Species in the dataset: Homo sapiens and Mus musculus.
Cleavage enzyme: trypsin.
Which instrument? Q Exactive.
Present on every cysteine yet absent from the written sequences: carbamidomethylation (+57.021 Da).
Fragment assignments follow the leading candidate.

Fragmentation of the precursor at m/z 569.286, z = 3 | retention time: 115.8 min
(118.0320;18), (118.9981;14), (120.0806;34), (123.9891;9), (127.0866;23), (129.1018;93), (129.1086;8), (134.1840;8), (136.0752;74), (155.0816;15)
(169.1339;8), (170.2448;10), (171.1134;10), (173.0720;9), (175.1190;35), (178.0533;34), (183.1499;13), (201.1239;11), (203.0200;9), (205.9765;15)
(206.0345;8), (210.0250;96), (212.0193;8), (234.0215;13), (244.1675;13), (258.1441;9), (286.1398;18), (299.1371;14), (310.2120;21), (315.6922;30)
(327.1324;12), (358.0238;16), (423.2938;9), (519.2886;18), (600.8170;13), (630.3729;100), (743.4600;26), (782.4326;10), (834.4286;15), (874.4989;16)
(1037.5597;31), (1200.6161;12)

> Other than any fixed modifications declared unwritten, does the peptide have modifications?
No reportable modification.

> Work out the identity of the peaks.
{"175.1190": "y1 +R", "630.3729": "y5", "315.6922": "y5++", "743.4600": "y6 +L", "874.4989": "y7 +M", "1037.5597": "y8 +Y", "519.2886": "y8++", "1200.6161": "y9 +Y", "600.8170": "y9++", "155.0816": "b2 +GP", "127.0866": "a2", "286.1398": "internal-PTS", "299.1371": "internal-YY-CO", "327.1324": "internal-YY", "136.0752": "imm Y"}

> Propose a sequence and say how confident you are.
GPTSYYYMLPMKVR 99%